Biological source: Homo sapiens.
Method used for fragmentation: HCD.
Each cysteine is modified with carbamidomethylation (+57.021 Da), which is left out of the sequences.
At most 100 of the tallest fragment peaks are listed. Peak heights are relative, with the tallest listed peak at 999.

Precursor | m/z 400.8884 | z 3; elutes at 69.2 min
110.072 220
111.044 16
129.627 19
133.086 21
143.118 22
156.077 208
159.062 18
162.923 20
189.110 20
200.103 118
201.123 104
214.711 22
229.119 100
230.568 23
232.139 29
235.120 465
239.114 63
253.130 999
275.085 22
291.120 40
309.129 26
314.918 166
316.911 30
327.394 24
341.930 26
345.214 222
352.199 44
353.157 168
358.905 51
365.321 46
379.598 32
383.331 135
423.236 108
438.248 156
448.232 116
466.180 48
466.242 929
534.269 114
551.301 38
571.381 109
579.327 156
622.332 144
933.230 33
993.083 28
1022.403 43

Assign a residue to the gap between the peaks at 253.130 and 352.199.
Gap 99.069: valine (V), residue mass 99.068.

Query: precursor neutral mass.
The m/z less the proton mass (1.00728), all multiplied by 3, is 1199.643 Da.

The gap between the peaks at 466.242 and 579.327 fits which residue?
Measured gap 113.085 versus residue mass 113.084: a match to leucine or isoleucine (L/I).

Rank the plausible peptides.
HTNIIAQAVPH
P(correct): 99%

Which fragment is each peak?
imm(H)	110.072
y1	156.077
internal AQ	200.103
y2-H2O	235.120
b2	239.114
y2	253.130
y3	352.199
b3	353.157
y4	423.236
a4	438.248
b4-H2O	448.232
b4	466.242
y5-NH3	534.269
b5	579.327
y6	622.332

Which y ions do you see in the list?
y1, y2, y3, y4 and y6.

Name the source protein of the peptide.
Ran-binding protein 6 (RANBP6, O60518), residues 305 to 315.

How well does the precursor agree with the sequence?
Against the calculated m/z of 400.8876, the error is +1.9 ppm.

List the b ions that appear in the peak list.
b2, b3, b4 and b5.